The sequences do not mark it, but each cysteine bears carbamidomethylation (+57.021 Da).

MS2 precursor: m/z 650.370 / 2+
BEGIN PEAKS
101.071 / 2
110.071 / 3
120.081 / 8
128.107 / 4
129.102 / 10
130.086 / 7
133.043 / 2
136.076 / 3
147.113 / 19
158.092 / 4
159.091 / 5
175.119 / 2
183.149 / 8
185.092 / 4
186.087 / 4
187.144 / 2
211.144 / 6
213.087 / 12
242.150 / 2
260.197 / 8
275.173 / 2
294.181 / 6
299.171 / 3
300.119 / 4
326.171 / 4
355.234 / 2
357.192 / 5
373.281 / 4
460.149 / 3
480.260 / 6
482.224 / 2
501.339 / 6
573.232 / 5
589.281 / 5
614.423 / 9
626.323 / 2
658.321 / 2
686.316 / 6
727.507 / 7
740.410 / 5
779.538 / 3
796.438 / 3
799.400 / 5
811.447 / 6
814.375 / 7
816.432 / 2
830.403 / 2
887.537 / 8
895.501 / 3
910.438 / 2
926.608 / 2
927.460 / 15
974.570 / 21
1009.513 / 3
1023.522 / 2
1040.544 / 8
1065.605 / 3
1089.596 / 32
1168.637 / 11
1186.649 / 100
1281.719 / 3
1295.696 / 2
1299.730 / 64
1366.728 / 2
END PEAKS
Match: LPDSCILQLIK (99%)
Modifications: only the fixed ones
Formula: C58H102N14O17S
Explained intensity: 78%
Neutral mass: 1298.725 Da
Ion assignments:
| m/z | ion |
|---|---|
| 101.071 | imm(Q) |
| 129.102 | y1-H2O+ |
| 130.086 | y1-NH3+ |
| 133.043 | imm(C(cam)) |
| 147.113 | y1+ |
| 183.149 | a2+ |
| 185.092 | int PD-CO |
| 211.144 | b2+ |
| 213.087 | int PD |
| 242.150 | int LQ |
| 260.197 | y2+ |
| 300.119 | int PDS |
| 326.171 | b3+ |
| 355.234 | int ILQ |
| 373.281 | y3+ |
| 460.149 | int PDSC |
| 501.339 | y4+ |
| 573.232 | b5+ |
| 614.423 | y5+ |
| 658.321 | a6+ |
| 686.316 | b6+ |
| 727.507 | y6+ |
| 799.400 | b7+ |
| 887.537 | y7+ |
| 910.438 | b8-NH3+ |
| 927.460 | b8+ |
| 974.570 | y8+ |
| 1023.522 | b9-NH3+ |
| 1040.544 | b9+ |
| 1089.596 | y9+ |
| 1168.637 | y10-H2O+ |
| 1186.649 | y10+ |
| 1299.730 | precursor+ |

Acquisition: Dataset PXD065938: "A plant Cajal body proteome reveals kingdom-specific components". Sample origin: Nicotiana benthamiana. Protease for the digest: trypsin. Fragments with a clear isotope pattern were recalculated as singly charged ions.